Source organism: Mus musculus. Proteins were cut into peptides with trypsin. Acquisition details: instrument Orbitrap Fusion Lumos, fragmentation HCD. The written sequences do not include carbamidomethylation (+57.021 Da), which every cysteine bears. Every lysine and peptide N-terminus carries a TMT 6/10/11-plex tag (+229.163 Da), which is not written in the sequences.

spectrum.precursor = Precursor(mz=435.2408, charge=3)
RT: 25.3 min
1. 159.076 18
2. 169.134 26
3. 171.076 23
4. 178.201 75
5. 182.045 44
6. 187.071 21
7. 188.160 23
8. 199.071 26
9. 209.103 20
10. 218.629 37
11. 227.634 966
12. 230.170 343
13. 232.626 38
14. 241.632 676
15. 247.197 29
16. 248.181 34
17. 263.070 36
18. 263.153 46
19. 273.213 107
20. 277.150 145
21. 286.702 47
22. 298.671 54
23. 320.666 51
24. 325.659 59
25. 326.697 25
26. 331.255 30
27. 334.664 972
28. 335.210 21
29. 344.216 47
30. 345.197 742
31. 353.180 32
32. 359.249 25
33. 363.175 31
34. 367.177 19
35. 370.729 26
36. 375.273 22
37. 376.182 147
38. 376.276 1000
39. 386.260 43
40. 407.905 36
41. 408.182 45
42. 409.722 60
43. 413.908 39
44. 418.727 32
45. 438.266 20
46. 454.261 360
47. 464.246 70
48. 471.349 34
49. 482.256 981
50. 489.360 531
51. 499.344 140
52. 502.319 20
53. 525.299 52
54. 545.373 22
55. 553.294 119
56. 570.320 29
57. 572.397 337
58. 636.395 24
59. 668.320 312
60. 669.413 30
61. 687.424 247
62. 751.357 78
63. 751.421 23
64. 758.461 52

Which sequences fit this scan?
DHADM[Oxidation]LK, 99%

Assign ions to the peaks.
159.076 int AD-CO
187.071 int AD
209.103 int HA
230.170 intact tag
232.626 b2-H2O²⁺
241.632 b2²⁺
263.070 int DM[Oxidation]
277.150 b3²⁺
325.659 b4-H2O²⁺
334.664 b4²⁺
345.197 b1
359.249 y1-NH3
376.276 y1
408.182 b5²⁺
413.908 precursor-CH4SO³⁺
454.261 a2
464.246 b2-H2O
471.349 y2-H2O
482.256 b2
489.360 y2
525.299 a3
553.294 b3
572.397 y3-CH4SO
636.395 y3
668.320 b4
687.424 y4-CH4SO
751.357 b5-CH4SO
751.421 y4
758.461 y5-CH4SO

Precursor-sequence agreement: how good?
The deviation from the calculated m/z of 435.2409 is -0.2 ppm.

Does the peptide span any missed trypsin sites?
It has none.

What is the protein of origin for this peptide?
Vitamin K-dependent gamma-carboxylase (Ggcx, Q9QYC7), residues 439 to 445.